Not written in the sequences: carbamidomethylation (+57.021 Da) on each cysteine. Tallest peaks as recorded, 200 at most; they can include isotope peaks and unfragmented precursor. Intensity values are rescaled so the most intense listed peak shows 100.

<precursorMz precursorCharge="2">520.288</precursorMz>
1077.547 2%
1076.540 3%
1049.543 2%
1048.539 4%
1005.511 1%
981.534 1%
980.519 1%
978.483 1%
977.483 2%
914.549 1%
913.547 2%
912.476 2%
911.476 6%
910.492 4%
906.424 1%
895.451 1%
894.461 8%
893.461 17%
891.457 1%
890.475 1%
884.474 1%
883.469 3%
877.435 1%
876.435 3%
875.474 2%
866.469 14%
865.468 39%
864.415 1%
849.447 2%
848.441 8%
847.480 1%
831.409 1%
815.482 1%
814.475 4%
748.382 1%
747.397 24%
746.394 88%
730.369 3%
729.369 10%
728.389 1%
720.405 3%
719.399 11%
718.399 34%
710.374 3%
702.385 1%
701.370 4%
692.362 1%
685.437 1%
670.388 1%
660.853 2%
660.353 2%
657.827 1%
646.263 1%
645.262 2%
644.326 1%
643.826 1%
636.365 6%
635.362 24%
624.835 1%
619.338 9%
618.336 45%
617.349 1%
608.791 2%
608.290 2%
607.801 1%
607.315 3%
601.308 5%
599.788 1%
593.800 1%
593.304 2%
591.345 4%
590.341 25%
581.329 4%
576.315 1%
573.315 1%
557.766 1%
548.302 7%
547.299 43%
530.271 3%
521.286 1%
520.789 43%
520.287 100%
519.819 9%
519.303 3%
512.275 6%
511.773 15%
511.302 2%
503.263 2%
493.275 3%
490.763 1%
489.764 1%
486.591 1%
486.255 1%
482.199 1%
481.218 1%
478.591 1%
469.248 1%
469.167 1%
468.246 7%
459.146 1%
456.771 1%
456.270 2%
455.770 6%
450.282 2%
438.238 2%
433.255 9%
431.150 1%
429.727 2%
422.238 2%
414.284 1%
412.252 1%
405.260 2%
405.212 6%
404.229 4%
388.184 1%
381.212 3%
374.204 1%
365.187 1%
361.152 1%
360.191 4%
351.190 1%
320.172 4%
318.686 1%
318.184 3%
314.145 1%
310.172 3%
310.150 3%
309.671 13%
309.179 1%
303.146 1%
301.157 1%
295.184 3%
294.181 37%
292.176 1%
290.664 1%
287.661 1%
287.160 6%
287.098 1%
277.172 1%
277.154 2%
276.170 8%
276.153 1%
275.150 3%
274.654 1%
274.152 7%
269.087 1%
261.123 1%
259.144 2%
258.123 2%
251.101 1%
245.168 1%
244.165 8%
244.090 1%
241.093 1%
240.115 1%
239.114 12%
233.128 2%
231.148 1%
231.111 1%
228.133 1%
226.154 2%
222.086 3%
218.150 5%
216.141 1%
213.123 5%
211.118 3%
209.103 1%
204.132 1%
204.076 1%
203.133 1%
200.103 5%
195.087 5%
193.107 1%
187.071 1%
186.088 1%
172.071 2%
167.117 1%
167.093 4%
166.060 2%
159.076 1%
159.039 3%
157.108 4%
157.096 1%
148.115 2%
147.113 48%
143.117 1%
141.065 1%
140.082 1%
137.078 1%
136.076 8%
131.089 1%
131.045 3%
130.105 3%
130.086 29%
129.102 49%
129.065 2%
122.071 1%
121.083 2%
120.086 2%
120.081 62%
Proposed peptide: RYLNAQFK - very strong, 99%
Molecular formula: C48H74N14O12
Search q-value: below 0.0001
Organism: Trichoplusia ni
Precursor neutral mass: 1038.561 Da
Ions assigned: 120.081 immonium F, 121.083 immonium F isotope, 129.102 y(1)-18, 130.086 y(1)-17, 130.105 y(1)-18 isotope, 131.089 y(1)-17 isotope, 136.076 immonium Y, 137.078 immonium Y isotope, 147.113 y(1), 148.115 y(1) isotope, 186.088 internal NA, 200.103 internal AQ, 228.133 internal LN, 274.152 b(4)^2+, 274.654 b(4)^2+ isotope, 276.170 y(2)-18, 277.154 y(2)-17, 277.172 y(2)-18 isotope, 292.176 a(2), 294.181 y(2), 295.184 y(2) isotope, 301.157 b(5)-17^2+, 303.146 b(2)-17, 309.671 b(5)^2+, 310.172 b(5)^2+ isotope, 314.145 internal NAQ, 320.172 b(2), 365.187 b(6)-17^2+, 404.229 y(3)-18, 405.212 y(3)-17, 405.260 a(3), 422.238 y(3), 433.255 b(3), 493.275 y(4), 511.773 precursor-17^2+, 512.275 precursor-17^2+ isotope, 519.303 a(4), 520.287 precursor^2+, 520.789 precursor^2+ isotope, 521.286 precursor^2+ 2nd isotope, 530.271 b(4)-17, 547.299 b(4), 548.302 b(4) isotope, 590.341 a(5), 591.345 a(5) isotope, 601.308 b(5)-17, 607.315 y(5), 618.336 b(5), 619.338 b(5) isotope, 718.399 a(6), 719.399 a(6) isotope, 720.405 a(6) 2nd isotope, 728.389 b(6)-18, 729.369 b(6)-17, 730.369 b(6)-17 isotope, 746.394 b(6), 747.397 b(6) isotope, 865.468 a(7), 866.469 a(7) isotope, 876.435 b(7)-17, 877.435 b(7)-17 isotope, 883.469 y(7), 884.474 y(7) isotope, 893.461 b(7), 894.461 b(7) isotope

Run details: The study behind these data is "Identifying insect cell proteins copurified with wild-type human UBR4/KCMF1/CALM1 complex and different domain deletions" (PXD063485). The sample is from Trichoplusia ni. Conditions of this sample: strain: High Five cells; material: purified recombinant human UBR4/KCMF1/CALM1 complex with copurified insect proteins; extract: HisTrap affinity and size-exclusion purification. Proteolysis was carried out with trypsin. Instrument: Orbitrap Exploris 480; fragmentation: HCD.